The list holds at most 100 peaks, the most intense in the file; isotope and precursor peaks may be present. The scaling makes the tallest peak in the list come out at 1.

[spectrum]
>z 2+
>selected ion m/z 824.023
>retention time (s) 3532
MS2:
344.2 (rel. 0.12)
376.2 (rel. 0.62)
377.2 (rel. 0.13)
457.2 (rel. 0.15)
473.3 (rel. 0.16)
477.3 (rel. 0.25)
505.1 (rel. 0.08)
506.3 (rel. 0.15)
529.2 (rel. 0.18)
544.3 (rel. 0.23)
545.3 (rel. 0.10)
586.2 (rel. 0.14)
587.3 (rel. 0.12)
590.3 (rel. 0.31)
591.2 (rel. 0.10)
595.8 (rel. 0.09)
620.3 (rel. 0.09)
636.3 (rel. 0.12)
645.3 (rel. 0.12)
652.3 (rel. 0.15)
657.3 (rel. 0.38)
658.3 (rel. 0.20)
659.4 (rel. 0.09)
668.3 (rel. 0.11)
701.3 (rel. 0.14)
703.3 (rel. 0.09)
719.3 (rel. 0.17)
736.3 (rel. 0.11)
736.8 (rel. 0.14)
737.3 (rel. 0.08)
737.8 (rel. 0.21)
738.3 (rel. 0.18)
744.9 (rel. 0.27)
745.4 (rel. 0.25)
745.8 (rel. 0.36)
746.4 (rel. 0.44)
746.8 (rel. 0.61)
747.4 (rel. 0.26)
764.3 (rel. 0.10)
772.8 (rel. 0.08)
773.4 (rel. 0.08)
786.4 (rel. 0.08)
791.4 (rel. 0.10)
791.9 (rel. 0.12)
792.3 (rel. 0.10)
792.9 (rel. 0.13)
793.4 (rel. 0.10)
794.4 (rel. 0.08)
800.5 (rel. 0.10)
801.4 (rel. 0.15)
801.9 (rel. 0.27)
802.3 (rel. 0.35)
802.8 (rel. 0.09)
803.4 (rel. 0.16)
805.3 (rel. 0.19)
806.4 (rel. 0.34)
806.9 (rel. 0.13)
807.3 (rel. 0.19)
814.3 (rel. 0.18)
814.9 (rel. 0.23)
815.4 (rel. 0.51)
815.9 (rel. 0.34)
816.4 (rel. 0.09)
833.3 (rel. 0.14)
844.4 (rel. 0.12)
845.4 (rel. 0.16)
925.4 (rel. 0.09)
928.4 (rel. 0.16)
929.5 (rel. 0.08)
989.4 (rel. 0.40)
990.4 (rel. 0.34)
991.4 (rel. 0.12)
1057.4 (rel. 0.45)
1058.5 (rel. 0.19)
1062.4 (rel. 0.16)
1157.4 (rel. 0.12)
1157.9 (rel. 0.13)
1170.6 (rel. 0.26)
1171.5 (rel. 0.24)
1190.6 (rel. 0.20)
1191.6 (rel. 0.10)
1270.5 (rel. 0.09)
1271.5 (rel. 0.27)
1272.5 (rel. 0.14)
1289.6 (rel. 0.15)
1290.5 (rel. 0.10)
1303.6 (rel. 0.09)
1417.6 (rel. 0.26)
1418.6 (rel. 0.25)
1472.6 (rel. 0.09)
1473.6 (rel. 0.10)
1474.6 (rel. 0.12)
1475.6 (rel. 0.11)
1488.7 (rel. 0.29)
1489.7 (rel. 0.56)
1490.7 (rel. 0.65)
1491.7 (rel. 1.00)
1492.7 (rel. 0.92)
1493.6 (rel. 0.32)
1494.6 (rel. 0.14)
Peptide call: [+229.1629]-NLK[+229.1629]NEITK[+229.1629]
Conf.: very strong, 99%
Also possible: -
Modifications: a TMT 6/10/11-plex tag on the N-terminus, a TMT 6/10/11-plex tag on K3 and a TMT 6/10/11-plex tag on K8 | Molecular formula: C65[13C]12H134N15[15N]3O20 | Theoretical neutral mass: 1646.0335 Da | Cleavages seen: 7 of 7 | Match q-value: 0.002 | Observed mass: 1646.031 Da | Order taken from the database: none
Peak annotations: 376.2 (y(1)), 1057.4 (b(5)), 815.9 (precursor-NH3²⁺), 590.3 (y(3)), 1271.5 (b(7)), 1170.6 (b(6)), 477.3 (y(2)), 1171.5 (b(6) M+1), 814.9 (precursor-H2O²⁺), 1190.6 (y(6)), 1058.5 (b(5) M+1), 814.3 (b(3)), 719.3 (y(4)), 928.4 (b(4)), 457.2 (b(2)), 1272.5 (b(7) M+1), 833.3 (y(5)), 701.3 (y(4)-H2O), 377.2 (y(1) M+1), 344.2 (b(1)), 1191.6 (y(6) M+1), 591.2 (y(3) M+1), 595.8 (y(6)²⁺), 1303.6 (y(7)), 929.5 (b(4) M+1), 786.4 (a(3))

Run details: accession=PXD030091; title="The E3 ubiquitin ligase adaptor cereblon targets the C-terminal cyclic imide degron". Species in the dataset: Homo sapiens and Bos taurus. Recorded for this sample: strain: MM.1S; material: cells. For digestion, trypsin was used. Run on Orbitrap Fusion Lumos, fragmented with CID. Fragments were measured at unit resolution, so match them within 0.5 m/z.